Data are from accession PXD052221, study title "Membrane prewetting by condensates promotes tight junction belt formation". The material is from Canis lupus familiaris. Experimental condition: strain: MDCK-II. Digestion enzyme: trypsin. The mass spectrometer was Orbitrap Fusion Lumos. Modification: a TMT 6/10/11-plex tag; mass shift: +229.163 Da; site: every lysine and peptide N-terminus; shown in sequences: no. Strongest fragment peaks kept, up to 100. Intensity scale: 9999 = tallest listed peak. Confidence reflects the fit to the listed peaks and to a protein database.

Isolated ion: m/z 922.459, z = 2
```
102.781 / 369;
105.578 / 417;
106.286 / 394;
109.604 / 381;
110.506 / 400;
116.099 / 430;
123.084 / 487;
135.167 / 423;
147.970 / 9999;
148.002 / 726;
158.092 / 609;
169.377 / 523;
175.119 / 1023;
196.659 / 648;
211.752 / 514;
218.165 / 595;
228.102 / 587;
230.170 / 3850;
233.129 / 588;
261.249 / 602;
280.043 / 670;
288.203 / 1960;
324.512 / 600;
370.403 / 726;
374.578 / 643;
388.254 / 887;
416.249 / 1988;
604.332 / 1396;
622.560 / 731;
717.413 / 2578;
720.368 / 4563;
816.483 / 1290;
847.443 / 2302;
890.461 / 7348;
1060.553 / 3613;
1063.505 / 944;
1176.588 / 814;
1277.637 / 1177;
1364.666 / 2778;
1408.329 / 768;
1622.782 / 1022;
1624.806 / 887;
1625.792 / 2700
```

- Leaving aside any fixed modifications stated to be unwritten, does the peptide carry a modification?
  Yes, the peptide bears oxidation on M10.

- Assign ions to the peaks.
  [(158.092, "y1-NH3"), (175.119, "y1"), (230.170, "whole tag"), (288.203, "y2"), (388.254, "a1"), (416.249, "b1"), (604.332, "b3"), (717.413, "b4"), (720.368, "y6-CH4SO"), (816.483, "b5"), (890.461, "precursor-CH4SO++"), (1060.553, "b7"), (1063.505, "y9-CH4SO"), (1176.588, "y10-CH4SO"), (1277.637, "y11-CH4SO"), (1364.666, "y12-CH4SO")]

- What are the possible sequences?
  WSTLVEDYGM(ox)ELR (almost certain, 99%)

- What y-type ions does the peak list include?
  y1 and y2.

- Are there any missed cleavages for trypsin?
  Zero missed sites.

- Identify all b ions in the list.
  b1, b3, b4, b5 and b7.